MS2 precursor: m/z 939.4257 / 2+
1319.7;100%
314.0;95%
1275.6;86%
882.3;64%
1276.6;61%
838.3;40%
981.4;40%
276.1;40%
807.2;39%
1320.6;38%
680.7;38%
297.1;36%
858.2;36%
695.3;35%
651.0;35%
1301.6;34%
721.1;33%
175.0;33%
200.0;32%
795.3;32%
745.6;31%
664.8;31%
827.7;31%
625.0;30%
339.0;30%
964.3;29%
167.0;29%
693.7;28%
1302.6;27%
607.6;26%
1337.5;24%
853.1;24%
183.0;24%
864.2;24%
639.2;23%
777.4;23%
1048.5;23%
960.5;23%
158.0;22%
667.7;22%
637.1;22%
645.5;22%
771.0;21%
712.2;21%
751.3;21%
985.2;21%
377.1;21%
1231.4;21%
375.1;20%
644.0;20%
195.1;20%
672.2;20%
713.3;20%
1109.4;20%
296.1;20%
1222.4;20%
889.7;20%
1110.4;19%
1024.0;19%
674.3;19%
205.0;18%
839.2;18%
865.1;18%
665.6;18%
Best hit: NAQM(ox)PLQVS(ph)TSFTTTR
Estimated probability: 0.55
Alternatives: NAQM(ox)PLQVST(ph)SFTTTR [0.35]; NAQM(ox)PLQVSTS(ph)FTTTR [0.05]
The peaks do not settle the modification site.
Protein match: Protein REVEILLE 8 (RVE8, Q8RWU3); Protein positions: 120-135; Species: Arabidopsis thaliana; Measured neutral mass: 1876.837 Da
Assigned peaks (best match):
175.0  y(1)
276.1  y(2)
377.1  y(3)
625.0  y(5)
712.2  y(6)
314.0  b(3)
981.4  y(9)-98
1109.4  y(10)-98
1222.4  y(11)-98
1319.7  y(12)-98
296.1  b(3)-18
297.1  b(3)-17
158.0  a(2) or y(1)-17
882.3  y(8)-98 or y(15)(2+)

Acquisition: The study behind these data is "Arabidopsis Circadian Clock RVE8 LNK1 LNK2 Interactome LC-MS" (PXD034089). The specimen is from Arabidopsis thaliana. Affinity purification-mass spectrometry was used to find time-of-day-specific protein interactors of the Arabidopsis circadian clock proteins RVE8, LNK1 and LNK2. HFC-tagged baits were purified from 10-day-old seedlings harvested at ZT5 and ZT9 under 12 h light:12 h dark cycles. YFP-COR27 and GFP-COR28 were also purified at ZT9. The sample: material: seedlings; medium: half-strength Murashige and Skoog agar with 1% sucrose; setting: 12 h light:12 h dark, 22 °C; treatment: RVE8-HFC bait; genotype: RVE8p::RVE8-HFC in rve8-1 mutant; time: ZT5. The instrument was Orbitrap Fusion Lumos. The fragment scans are low resolution (about ±0.5 m/z).